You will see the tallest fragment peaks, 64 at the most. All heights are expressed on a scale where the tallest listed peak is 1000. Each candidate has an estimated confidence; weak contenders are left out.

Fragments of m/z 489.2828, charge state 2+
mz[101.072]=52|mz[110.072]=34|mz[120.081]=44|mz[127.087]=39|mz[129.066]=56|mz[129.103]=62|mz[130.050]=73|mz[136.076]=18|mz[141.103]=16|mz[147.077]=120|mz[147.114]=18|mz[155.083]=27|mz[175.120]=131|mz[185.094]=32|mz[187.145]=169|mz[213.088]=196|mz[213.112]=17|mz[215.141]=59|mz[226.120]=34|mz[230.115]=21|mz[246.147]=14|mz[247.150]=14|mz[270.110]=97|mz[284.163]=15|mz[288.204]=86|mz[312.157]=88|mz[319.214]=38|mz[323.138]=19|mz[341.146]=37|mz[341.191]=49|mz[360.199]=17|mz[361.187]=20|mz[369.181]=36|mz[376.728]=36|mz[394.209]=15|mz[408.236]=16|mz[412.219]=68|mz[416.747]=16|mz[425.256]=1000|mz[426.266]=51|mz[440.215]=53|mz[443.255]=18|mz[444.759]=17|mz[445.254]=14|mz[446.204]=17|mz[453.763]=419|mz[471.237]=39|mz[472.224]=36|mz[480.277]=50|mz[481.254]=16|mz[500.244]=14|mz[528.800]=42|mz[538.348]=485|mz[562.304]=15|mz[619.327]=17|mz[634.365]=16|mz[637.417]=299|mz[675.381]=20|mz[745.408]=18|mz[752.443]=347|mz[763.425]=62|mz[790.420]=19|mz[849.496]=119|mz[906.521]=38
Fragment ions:
  147.114 y1
  634.365 y6
  763.425 y7
  215.141 b2
  129.103 y1-H2O
  745.408 y7-H2O
  187.145 a2
  480.277 parent-H2O²⁺
Rank 1: TLETLSSVK (fairly high, 85%)
Chemical formula: C42H76N10O16; Theoretical neutral mass: 976.5441 Da; Precursor mass error: +7.1 ppm; Share of listed intensity explained: 9%; Bonds covered: 3 of 8; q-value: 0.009; Organism: Acididesulfobacillus acetoxydans; Order taken from the database: T1-L2, T4-V8

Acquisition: Sample origin: Acididesulfobacillus acetoxydans. Sample conditions: strain: DSM 29876; material: cells; medium: anoxic basal medium with glycerol and yeast extract; time: mid-exponential phase; treatment: nitrate as electron acceptor (20 mM nitrate). Proteolysis was carried out with trypsin. The measurements used Orbitrap Exploris 480 as the mass spectrometer and HCD for fragmentation.